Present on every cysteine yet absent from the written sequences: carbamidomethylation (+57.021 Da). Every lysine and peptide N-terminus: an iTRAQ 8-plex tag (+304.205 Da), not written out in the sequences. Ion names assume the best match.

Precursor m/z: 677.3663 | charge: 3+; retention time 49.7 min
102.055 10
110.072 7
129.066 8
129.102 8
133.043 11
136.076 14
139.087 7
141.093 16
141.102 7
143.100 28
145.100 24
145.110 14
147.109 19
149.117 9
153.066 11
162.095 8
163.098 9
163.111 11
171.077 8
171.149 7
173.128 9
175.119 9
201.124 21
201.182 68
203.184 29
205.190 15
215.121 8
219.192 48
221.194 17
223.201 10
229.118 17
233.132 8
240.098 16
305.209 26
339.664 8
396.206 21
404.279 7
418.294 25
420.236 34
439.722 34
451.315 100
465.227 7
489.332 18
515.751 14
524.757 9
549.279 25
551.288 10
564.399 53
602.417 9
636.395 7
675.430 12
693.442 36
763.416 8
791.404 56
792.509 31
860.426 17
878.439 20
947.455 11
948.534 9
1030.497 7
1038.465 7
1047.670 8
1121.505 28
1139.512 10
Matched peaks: [(451.315, "y1 +K"), (564.399, "y2 +L"), (693.442, "y3 +E"), (792.509, "y4 +V"), (420.236, "b1 +D"), (549.279, "b2 +E"), (791.404, "b4 +EL"), (878.439, "b5 +S"), (1038.465, "b6 +C"), (1139.512, "b7 +T"), (675.430, "y3-H2O"), (860.426, "b5-H2O"), (1121.505, "b7-H2O"), (102.055, "Imm-E"), (133.043, "Imm-C(cam)"), (305.209, "whole tag")]
Interpretation: DEELSCTVVELK (high)
Mods: only the fixed ones
Molecular formula: C73[13C]14H148N20[15N]2O30S
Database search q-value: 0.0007
Species: Homo sapiens
Order not fixed by the main ion series: E3-L4

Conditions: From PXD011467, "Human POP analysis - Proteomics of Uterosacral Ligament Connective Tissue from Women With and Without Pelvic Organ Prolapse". The sample was obtained from Homo sapiens. Experimental condition: material: uterosacral ligament connective tissue. enzyme=trypsin. The measurements were made on Q Exactive.